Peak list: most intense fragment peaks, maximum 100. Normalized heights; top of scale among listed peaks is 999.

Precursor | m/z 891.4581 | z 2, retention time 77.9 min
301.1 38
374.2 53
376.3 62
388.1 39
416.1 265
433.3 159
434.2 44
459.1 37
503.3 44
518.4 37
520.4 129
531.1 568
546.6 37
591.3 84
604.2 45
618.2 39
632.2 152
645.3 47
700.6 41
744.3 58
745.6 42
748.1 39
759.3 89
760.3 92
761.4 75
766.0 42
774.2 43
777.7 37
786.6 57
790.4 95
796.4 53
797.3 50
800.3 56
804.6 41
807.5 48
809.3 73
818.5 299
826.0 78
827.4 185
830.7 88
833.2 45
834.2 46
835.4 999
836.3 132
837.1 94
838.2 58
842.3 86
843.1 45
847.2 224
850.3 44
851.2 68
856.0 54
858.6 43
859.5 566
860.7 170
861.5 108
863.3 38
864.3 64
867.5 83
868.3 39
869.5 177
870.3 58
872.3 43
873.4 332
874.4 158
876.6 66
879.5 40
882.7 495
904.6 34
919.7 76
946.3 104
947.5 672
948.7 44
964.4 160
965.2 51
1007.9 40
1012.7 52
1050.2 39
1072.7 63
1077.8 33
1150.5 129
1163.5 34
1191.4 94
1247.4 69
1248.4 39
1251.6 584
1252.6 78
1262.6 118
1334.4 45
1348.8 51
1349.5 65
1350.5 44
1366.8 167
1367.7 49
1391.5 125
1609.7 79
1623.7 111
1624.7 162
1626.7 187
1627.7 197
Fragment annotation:
mz,ion
376.3,y1 +K(+229.16)
433.3,y2 +G
520.4,y3 +S
591.3,y4 +A
835.4,y6 +PF
964.4,y7 +E
1150.5,y8 +W
1251.6,y9 +T
1366.8,y10 +D
301.1,b1 +(+229.16)-A
416.1,b2 +D
531.1,b3 +D
632.2,b4 +T
947.5,b6 +WE
1191.4,b8 +PF
1262.6,b9 +A
946.3,y7-18
1348.8,y10-18
800.3,b5-18
388.1,a2
604.2,a4
790.4,a5
1163.5,a8
818.5,b5 or y6-17
882.7,precursor-18^2
434.2,y2 13C
836.3,y6 13C
948.7,b6 13C
965.2,y7 13C
1252.6,y9 13C
1367.7,y10 13C
Top candidate: (+229.16)-ADDTWEPFASGK(+229.16)
Confidence in the match: 99%
Modifications: a TMT 6/10/11-plex tag on the N-terminus and a TMT 6/10/11-plex tag on K12
Matched intensity: 51%
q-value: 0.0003
Organism: Homo sapiens
Neutral mass: 1780.902 Da
Cleavage: one end was not made by the enzyme
Order taken from the database: P7-F8

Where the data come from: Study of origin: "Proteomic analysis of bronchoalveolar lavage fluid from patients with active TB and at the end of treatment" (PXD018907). The sample is from Homo sapiens. Sample conditions: material: bronchoalveolar lavage fluid supernatant; mixed groups: active TB pretreatment and end of treatment in one TMT set; extract: albumin and IgG depleted, C18 StageTip fractionated peptides; fraction: fraction 4. Digest: trypsin. Acquisition details: instrument Orbitrap Fusion Lumos, fragmentation CID. Fragment m/z values are accurate only to about 0.5.